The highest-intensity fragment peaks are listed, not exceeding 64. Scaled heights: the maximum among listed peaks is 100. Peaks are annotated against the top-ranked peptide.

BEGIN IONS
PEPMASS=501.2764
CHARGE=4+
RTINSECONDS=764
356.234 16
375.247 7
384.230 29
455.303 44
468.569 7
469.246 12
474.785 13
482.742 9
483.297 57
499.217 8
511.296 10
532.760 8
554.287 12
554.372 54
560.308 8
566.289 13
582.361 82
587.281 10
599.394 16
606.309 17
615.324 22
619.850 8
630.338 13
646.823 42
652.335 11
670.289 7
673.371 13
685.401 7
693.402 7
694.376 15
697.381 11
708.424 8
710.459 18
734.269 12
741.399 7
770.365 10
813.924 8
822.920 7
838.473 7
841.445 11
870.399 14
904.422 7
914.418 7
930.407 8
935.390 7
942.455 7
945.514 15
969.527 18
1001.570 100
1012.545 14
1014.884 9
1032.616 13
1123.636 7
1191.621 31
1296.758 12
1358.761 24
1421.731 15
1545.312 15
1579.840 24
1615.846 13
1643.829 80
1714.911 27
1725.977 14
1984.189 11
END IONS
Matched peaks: y11²⁺ at 646.823, b3 +RNI at 384.230, b4 +V at 483.297, b5 +V at 582.361, b6 +K at 710.459, b14 at 1643.829, y15-NH3 at 1714.911, b9-H2O²⁺ at 511.296, b14-CH4SO at 1579.840, a3 at 356.234, a4 at 455.303, a5 at 554.372, a14 at 1615.846
Interpretation: RNIVVKTVEM[Oxidation]RDGEVIK
ID confidence: fairly high
Molecular formula: C85H152N26O27S
Bond coverage: 5 of 16
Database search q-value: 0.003
Protein match: Glial fibrillary acidic protein (Gfap, P47819)
Position in protein: 404-420
Species: Rattus norvegicus

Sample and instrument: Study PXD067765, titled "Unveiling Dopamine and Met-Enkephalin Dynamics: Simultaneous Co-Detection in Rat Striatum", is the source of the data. organism=Rattus norvegicus. The sample: material: striatal slice releasate; extract: C18 microbead capture. No enzymatic digestion preceded the measurement of these peptides. These spectra were measured on timsTOF Pro 2.